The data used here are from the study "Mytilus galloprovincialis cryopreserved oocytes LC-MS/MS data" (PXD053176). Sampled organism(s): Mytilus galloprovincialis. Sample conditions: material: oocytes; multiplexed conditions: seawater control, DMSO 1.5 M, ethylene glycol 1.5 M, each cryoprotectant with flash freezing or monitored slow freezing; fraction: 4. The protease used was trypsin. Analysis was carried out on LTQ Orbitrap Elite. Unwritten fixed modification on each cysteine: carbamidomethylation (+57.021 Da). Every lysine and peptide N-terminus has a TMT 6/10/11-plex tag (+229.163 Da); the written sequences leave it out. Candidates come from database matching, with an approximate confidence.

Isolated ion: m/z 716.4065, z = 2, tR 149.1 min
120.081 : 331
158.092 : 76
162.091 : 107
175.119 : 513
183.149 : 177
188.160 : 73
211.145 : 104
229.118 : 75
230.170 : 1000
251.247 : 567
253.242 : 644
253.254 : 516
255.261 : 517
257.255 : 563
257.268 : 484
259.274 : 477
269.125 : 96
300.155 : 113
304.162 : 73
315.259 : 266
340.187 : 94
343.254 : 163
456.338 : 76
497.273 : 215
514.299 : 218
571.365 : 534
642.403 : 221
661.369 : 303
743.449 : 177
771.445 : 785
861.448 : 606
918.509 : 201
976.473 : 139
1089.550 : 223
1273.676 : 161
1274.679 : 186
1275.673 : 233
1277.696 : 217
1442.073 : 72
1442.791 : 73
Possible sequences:
1. LLDAEFPLER: 99%
Monoisotopic mass: 1430.7972 Da
Explained intensity: 57%
Species: Mytilus galloprovincialis
Neutral mass: 1430.798 Da
Order taken from the database: P7-L8
Fragment assignments: y1 at 175.119 | y2 at 304.162 | y4 at 514.299 | y5 at 661.369 | y7 at 861.448 | y8 at 976.473 | y9 at 1089.550 | b1 at 343.254 | b2 at 456.338 | b3 at 571.365 | b4 at 642.403 | b5 at 771.445 | b6 at 918.509 | y1-NH3 at 158.092 | y4-NH3 at 497.273 | a1 at 315.259 | a5 at 743.449 | int PL-CO at 183.149 | int PL at 211.145 | int LD at 229.118 | int LDA at 300.155 | int PLE at 340.187 | imm. F at 120.081 | intact tag at 230.170